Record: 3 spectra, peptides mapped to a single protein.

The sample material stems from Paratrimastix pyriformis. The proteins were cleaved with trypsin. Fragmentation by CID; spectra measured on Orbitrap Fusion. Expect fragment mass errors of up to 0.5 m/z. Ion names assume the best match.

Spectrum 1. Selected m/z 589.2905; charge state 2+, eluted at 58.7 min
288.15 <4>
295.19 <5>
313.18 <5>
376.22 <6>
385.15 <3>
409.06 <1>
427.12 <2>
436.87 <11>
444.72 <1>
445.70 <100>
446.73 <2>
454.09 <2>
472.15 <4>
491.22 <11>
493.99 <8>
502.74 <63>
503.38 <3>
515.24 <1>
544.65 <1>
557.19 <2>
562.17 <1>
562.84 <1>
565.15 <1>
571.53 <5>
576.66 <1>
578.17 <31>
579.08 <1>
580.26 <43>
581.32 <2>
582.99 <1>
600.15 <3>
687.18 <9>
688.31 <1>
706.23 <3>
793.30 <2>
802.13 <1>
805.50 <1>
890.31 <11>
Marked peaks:
376.22: y1 +K[TMT6plex]
491.22: y2 +D
578.17: y3 +S
706.23: y4 +Q
793.30: y5 +S
890.31: y6 +P
445.70: y6^2+
502.74: y7^2+ +N
288.15: b2 +[Acetyl]-MN
385.15: b3 +P
472.15: b4 +S
600.15: b5 +Q
687.18: b6 +S
436.87: y6-18^2+
454.09: b4-18
580.26: p-18^2+
579.08: y3 isotope
Peptide: [Acetyl]-MNPSQSDK[TMT6plex] (0.99)

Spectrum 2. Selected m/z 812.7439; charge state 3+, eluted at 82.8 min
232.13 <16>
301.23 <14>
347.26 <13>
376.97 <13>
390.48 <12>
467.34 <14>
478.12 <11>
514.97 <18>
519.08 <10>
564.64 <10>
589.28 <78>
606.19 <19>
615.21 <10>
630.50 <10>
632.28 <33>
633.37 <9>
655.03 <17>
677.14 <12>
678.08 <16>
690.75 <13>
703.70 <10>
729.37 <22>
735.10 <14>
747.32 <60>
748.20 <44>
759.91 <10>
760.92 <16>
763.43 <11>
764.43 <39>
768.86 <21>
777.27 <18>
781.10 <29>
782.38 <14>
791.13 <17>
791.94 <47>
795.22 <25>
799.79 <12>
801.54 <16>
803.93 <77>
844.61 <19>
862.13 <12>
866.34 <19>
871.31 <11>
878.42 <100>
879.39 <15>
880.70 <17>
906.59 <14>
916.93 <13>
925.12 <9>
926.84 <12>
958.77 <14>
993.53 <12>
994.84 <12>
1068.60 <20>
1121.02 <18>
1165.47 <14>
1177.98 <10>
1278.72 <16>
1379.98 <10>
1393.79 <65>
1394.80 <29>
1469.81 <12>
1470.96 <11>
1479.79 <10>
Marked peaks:
606.19: y3 +ETK[TMT6plex]
630.50: y10^2+
1068.60: y18^2+
301.23: b1 +[TMT6plex]-A
747.32: b5
589.28: b9^2+
655.03: b10^2+ +M
690.75: b11^2+ +A
880.70: b15^2+
729.37: b5-18
871.31: y6 or b15-18^2+
Peptide: [TMT6plex]-ANANFNANMMAVSGHAETK[TMT6plex] (0.98)

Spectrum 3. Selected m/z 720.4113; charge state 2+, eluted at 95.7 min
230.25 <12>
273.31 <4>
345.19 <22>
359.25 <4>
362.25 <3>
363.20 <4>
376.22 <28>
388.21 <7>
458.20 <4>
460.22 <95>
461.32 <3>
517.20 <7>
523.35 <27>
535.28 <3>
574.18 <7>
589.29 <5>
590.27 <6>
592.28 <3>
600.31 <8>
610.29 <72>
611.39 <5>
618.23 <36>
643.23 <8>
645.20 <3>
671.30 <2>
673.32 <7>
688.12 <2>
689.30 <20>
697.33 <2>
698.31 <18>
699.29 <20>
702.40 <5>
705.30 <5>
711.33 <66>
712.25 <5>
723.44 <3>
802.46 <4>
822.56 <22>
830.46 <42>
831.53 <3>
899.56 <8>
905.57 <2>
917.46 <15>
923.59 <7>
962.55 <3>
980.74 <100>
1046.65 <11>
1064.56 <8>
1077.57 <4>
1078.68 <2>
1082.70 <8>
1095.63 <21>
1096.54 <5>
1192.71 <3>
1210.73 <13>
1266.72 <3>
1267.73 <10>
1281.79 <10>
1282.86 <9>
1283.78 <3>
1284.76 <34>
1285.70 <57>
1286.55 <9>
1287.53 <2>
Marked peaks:
376.22: y1 +K[TMT6plex]
523.35: y2 +F
610.29: y3 +S
723.44: y4 +I
362.25: y4^2+
822.56: y5 +V
923.59: y6 +T
980.74: y7 +G
1095.63: y8 +D
345.19: b1 +[TMT6plex]-D
460.22: b2 +D
517.20: b3 +G
618.23: b4 +T
830.46: b6 +VI
917.46: b7 +S
1064.56: b8 +F
359.25: y1-17
592.28: y3-18
905.57: y6-18
962.55: y7-18
1077.57: y8-18
600.31: b4-18
699.29: b5-18
899.56: b7-18
1046.65: b8-18
590.27: a4
689.30: a5
802.46: a6
711.33: p-18^2+
461.32: b2 isotope
611.39: y3 isotope
831.53: b6 isotope
1096.54: y8 isotope
Peptide: [TMT6plex]-DDGTVISFK[TMT6plex] (0.99)

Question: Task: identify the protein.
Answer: Nascent polypeptide-associated complex subunit beta (PAPYR_10044, A0ABQ8U6W8).

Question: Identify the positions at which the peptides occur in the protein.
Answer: MNPSQSDK (1-8), DDGTVISFK (68-76), ANANFNANMMAVSGHAETK (80-98).

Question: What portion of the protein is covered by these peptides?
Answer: 22% of the protein: 36 of 164 residues.